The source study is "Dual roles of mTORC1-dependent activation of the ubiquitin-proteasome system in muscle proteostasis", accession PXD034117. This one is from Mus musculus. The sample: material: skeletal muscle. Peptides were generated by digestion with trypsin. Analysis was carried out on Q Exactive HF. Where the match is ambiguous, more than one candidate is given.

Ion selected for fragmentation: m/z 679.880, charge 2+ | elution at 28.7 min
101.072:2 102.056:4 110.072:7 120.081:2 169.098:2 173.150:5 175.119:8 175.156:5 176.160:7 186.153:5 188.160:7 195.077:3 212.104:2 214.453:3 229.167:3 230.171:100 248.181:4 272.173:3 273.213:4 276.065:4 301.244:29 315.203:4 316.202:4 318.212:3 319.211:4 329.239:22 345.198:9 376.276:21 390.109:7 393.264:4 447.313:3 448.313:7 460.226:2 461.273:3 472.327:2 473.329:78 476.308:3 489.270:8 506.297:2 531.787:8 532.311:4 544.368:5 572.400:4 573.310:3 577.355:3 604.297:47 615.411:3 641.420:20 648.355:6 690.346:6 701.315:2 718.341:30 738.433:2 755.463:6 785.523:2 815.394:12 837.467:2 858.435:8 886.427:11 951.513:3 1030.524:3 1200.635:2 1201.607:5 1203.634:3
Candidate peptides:
  (tmt)-VC(cam)DNPAPK(tmt) [confident, 99%]
Elemental formula: C53[13C]8H101N13[15N]2O17S
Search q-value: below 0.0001
Protein's organism: Mus musculus
Precursor neutral mass: 1357.745 Da
Matched peaks: 169.098 int. PA, 212.104 int. NP, 230.171 whole tag, 276.065 int. C(cam)D, 301.244 a1, 329.239 b1, 376.276 y1, 390.109 int. C(cam)DN, 461.273 a2, 473.329 y2, 489.270 b2, 544.368 y3, 604.297 b3, 641.420 y4, 690.346 a4, 701.315 b4-NH3, 718.341 b4, 738.433 y5-NH3, 755.463 y5, 815.394 b5, 858.435 a6, 886.427 b6, 1030.524 y7